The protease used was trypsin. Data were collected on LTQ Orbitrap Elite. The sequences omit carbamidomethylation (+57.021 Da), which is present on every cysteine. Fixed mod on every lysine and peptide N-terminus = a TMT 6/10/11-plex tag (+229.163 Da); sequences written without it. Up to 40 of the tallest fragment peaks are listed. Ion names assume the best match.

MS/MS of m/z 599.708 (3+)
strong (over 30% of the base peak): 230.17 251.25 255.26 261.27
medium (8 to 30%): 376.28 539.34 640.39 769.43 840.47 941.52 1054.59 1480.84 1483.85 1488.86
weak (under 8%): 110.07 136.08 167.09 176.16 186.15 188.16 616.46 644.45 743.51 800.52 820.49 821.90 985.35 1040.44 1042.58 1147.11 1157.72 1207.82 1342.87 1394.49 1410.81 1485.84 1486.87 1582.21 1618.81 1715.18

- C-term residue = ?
  Residue: lysine (K).

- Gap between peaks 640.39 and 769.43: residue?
  The gap amounts to 129.04; the matching residue is glutamate (E) at residue mass 129.04.

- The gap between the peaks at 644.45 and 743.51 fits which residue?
  With a residue mass of 99.07, valine (V) matches the gap of 99.06.

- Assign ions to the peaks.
  y1: 376.28
y2: 539.34
y3: 640.39
y4: 769.43
y5: 840.47
y6: 941.52
y7: 1054.59
b2: 644.45
b3: 743.51
b7: 1157.72
a2: 616.46
immonium Y: 136.08
intact tag: 230.17

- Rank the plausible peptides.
  * KGVLTAETYK	0.99

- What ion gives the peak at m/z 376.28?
  The peak at m/z 376.28 comes from y1, that is, the last residue (K), charge 1+.